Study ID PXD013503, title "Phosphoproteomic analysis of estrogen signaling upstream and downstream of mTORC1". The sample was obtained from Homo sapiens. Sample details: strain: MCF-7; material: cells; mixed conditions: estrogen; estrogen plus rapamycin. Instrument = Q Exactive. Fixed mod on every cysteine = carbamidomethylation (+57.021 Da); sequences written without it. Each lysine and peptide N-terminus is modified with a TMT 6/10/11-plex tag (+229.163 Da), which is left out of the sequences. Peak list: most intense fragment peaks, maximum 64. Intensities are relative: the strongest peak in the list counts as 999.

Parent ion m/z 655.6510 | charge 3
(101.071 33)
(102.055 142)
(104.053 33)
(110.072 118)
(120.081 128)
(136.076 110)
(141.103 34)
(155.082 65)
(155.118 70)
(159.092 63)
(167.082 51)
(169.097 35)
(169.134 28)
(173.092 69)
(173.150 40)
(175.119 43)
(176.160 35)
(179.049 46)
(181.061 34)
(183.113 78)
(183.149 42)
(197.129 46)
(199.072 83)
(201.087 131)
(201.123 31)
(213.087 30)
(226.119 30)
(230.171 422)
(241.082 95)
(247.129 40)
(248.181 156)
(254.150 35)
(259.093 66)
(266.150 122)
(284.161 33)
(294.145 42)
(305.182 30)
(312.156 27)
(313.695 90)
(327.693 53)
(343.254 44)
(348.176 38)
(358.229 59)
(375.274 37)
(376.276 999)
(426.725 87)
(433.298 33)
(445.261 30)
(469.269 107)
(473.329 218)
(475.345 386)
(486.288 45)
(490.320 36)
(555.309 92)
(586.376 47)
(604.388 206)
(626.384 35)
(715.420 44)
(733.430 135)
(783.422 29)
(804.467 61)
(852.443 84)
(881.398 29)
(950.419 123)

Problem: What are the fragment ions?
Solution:
101.071	Imm-Q
102.055	Imm-E
173.092	AE-CO internal
201.087	AE internal
230.171	intact tag
241.082	EE-H2O internal
259.093	EE internal
358.229	b1
376.276	y1
475.345	y2
486.288	b2
555.309	b3-H3PO4
586.376	y3-H2O
604.388	y3
715.420	y4-H2O
733.430	y4
783.422	b5-H3PO4
804.467	y5
881.398	b5
950.419	b6-H3PO4

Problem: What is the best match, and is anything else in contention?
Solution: QQS[Phospho]VES[Phospho]LAEEVK
Assignment confidence: 0.99

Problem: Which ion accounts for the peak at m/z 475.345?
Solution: Ion y2 is the peak at m/z 475.345: the last 2 residues (VK), charge 1+.

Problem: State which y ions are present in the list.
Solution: y1, y2, y3, y4 and y5.

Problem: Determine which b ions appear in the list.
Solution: b1, b2 and b5.